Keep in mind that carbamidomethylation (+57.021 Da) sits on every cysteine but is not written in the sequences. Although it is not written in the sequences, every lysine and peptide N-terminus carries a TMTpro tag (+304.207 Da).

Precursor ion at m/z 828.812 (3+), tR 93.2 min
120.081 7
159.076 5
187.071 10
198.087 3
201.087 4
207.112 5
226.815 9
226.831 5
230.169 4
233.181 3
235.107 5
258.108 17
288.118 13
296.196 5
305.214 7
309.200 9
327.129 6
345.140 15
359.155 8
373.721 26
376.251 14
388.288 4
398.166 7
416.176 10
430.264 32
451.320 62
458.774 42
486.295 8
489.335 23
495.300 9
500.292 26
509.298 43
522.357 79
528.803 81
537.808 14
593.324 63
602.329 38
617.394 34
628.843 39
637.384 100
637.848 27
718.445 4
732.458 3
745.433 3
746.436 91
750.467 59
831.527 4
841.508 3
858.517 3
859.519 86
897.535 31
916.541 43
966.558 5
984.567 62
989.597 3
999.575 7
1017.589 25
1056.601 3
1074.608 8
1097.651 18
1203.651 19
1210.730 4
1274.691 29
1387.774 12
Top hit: AIQELGTGEALISFLDAK
Match probability: 0.99
Calculated monoisotopic mass: 2483.4132 Da; Matched intensity: 64%; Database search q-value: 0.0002
Fragment assignments:
120.08	F immonium
159.08	internal GT
187.07	internal GE
201.09	internal EA
207.11	internal SF-CO
235.11	internal SF
258.11	internal QE
288.12	internal TGE
305.21	intact tag
345.14	internal GTGE
359.16	internal TGEA
376.25	b1
451.32	y1
489.34	b2
522.36	y2
617.39	b3
637.38	y3
718.45	a4
732.46	y4-H2O
746.44	b4
750.47	y4
831.53	a5
841.51	b5-H2O
859.52	b5
897.54	y5
916.54	b6
966.56	y6-H2O
984.57	y6
989.60	a7
999.58	b7-H2O
1017.59	b7
1056.60	b8-H2O
1074.61	b8
1097.65	y7
1203.65	b9
1210.73	y8
1274.69	b10
1387.77	b11

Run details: Enzyme: trypsin. Spectrometer: Orbitrap Fusion Lumos.